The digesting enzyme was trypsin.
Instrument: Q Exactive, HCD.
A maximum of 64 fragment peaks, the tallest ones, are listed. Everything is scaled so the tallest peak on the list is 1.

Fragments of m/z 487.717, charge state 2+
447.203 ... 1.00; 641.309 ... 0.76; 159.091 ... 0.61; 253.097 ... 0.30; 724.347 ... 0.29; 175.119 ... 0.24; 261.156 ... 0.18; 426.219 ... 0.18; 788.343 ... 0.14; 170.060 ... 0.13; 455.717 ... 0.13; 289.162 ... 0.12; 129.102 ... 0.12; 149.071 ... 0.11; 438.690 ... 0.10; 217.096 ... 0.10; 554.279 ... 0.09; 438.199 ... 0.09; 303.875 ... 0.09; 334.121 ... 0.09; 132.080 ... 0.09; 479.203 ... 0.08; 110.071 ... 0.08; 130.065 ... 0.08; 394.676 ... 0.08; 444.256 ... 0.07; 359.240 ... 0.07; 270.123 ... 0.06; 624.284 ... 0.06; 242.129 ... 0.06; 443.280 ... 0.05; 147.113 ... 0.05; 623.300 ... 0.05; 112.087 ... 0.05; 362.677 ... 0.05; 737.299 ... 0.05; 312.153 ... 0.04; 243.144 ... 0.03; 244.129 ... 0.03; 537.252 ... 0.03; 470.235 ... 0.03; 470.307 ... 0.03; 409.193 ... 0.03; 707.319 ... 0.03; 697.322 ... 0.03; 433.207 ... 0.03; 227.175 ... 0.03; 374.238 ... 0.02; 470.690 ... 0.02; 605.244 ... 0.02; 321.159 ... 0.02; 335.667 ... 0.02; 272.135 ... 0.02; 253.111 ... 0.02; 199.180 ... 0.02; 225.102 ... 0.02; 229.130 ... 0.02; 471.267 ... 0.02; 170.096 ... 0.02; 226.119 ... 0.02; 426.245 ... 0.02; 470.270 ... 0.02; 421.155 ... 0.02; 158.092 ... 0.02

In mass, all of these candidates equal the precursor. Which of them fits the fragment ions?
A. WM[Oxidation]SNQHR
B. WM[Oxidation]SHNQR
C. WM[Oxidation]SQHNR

C, WM[Oxidation]SQHNR. Per candidate, the matched b and y ions number 8 for A, 8 for B and 10 for C.

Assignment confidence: 99%
Matched peaks: 110.071 -> immonium H; 112.087 -> immonium R-NH3; 158.092 -> y1-NH3+; 159.091 -> immonium W; 175.119 -> y1+; 270.123 -> b2-CH4SO+; 272.135 -> y2-NH3+; 289.162 -> y2+; 312.153 -> y5-H2O++; 321.159 -> y5++; 334.121 -> b2+; 362.677 -> y6-CH4SO++; 394.676 -> y6++; 409.193 -> y3-NH3+; 421.155 -> b3+; 426.219 -> y3+; 455.717 -> precursor-CH4SO++; 479.203 -> precursor-NH3++; 537.252 -> y4-NH3+; 554.279 -> y4+; 623.300 -> y5-H2O+; 624.284 -> y5-NH3+; 641.309 -> y5+; 724.347 -> y6-CH4SO+; 788.343 -> y6+